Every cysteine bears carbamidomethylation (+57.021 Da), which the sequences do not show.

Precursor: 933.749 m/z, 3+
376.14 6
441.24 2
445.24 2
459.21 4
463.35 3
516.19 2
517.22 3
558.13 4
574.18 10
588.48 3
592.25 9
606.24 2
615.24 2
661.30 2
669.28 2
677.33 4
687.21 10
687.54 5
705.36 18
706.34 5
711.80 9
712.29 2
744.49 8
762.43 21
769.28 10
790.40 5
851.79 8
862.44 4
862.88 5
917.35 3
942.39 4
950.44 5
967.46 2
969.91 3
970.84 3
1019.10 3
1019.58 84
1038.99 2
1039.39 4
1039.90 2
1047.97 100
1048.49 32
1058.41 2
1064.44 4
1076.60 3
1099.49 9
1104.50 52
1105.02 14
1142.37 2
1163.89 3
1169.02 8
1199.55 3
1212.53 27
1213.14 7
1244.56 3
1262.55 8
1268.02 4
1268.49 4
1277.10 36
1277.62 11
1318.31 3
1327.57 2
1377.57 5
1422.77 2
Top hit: FVESELGPGCSVDTKENCSADQLEK, 99%
Modifications: only the fixed ones; Molecular formula: C115H183N31O46S2; Theoretical neutral mass: 2798.2375 Da; Intensity explained: 74%; Backbone bonds with an ion: 16 of 24; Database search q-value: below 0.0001; Protein: Thioredoxin domain-containing protein (AB1Y20_015587, A0AB34JY72); Location: 69-93; Organism: Prymnesium parvum
Identified fragments:
y4: 517.22
y7: 790.40
y8: 950.44
y9: 1064.44
y11++: 661.30
y12: 1422.77
y12++: 711.80
y13++: 769.28
y15++: 862.44
y16++: 942.39
y17++: 970.84
y18++: 1019.58
y19++: 1047.97
y20++: 1104.50
y21++: 1169.02
y22++: 1212.53
y23++: 1277.10
b3: 376.14
b4: 463.35
b5: 592.25
b6: 705.36
b7: 762.43
b10: 1076.60
b13: 1377.57
y19-H2O++: 1038.99
b4-H2O: 445.24
b5-H2O: 574.18
b6-H2O: 687.21
b7-H2O: 744.49
b10-H2O: 1058.41
b12-H2O: 1244.56
a6: 677.33
b6 13C: 706.34

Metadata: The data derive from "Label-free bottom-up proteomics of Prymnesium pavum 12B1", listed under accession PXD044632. Organism of origin: Prymnesium parvum. Sample conditions: strain: 12B1; material: lyophilized cell pellet; extract: tryptic peptides (urea/SDS lysate). Proteolysis was carried out with trypsin. MS instrument: Orbitrap Fusion | fragmentation: CID. Expect fragment mass errors of up to 0.5 m/z.